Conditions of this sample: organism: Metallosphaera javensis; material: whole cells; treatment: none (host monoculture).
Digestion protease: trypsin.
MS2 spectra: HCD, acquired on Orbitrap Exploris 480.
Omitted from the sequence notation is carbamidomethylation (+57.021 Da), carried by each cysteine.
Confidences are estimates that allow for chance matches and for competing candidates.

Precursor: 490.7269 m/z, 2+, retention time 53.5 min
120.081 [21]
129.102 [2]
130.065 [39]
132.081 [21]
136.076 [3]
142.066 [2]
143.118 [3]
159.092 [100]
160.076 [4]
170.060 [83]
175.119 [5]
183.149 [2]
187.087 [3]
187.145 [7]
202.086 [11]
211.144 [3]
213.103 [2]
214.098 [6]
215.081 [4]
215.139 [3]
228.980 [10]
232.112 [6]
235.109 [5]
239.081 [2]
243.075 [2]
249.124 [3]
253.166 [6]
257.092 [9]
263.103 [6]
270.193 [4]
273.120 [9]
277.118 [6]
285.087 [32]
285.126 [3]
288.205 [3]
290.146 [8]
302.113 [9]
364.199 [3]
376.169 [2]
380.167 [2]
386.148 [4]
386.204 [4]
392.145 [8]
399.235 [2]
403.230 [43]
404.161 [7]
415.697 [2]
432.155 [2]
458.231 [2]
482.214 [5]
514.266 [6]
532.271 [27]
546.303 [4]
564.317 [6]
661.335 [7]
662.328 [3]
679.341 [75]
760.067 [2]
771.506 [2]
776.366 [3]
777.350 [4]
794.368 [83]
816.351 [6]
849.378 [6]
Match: WDFEIRD
Confidence: firm, 99%
Alternative assignments: none
Chemical formula: C45H61N11O14 | Calculated mass: 979.4399 Da | Precursor error: -0.7 ppm | Explained intensity: 57% | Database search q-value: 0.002 | Order not fixed by the main ion series: R6-D7
Ions assigned: immonium W = 159.092, y6 = 794.368, y5 = 679.341, y3 = 403.230, y4 = 532.271, immonium F = 120.081, b2 = 302.113, y2-NH3 = 273.120, y2 = 290.146, internal DFE = 392.145, y5-H2O = 661.335, y4-H2O = 514.266, internal FE = 277.118, internal DF = 263.103, internal DF-CO = 235.109, prec-NH3 2+ = 482.214, internal FEIR = 546.303, internal IR = 270.193, y3-NH3 = 386.204, internal FE-CO = 249.124, b6-NH3 2+ = 415.697, internal EIR = 399.235